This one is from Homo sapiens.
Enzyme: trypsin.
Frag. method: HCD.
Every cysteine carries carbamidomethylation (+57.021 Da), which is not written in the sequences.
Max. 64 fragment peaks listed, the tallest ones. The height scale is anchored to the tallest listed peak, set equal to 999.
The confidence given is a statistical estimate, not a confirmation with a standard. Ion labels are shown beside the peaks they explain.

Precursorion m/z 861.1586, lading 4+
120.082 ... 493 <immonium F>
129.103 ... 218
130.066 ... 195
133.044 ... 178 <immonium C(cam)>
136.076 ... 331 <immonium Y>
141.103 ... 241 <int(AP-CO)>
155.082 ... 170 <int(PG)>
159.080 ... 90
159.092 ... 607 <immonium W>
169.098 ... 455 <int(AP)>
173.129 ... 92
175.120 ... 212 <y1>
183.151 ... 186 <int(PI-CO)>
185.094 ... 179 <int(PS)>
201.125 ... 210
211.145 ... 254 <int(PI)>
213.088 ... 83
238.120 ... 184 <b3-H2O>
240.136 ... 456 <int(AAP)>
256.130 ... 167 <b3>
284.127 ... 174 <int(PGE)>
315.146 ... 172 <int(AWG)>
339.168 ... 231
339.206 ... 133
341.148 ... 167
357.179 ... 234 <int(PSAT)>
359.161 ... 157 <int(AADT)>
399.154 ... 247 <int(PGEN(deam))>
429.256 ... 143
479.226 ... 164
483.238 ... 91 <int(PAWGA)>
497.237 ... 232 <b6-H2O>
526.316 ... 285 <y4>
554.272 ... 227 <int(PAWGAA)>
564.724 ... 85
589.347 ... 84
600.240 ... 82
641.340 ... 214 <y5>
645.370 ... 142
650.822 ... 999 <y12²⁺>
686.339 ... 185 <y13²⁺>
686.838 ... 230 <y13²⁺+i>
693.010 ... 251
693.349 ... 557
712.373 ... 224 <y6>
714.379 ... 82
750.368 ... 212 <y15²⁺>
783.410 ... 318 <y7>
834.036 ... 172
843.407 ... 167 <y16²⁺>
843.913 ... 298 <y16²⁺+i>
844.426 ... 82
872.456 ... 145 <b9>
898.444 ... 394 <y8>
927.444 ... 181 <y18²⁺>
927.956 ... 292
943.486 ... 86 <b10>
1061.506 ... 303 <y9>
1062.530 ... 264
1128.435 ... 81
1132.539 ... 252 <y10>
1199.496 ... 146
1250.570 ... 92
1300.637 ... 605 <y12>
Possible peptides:
1) SAPSATPIFAPGEN(deam)CSPAWGAAPAAYDAADTHLR: 0.80
2) SAPSATPIFAPGENCSPAWGAAPAAYDAADTHLR selected as M+1: 0.05
Taxon: Homo sapiens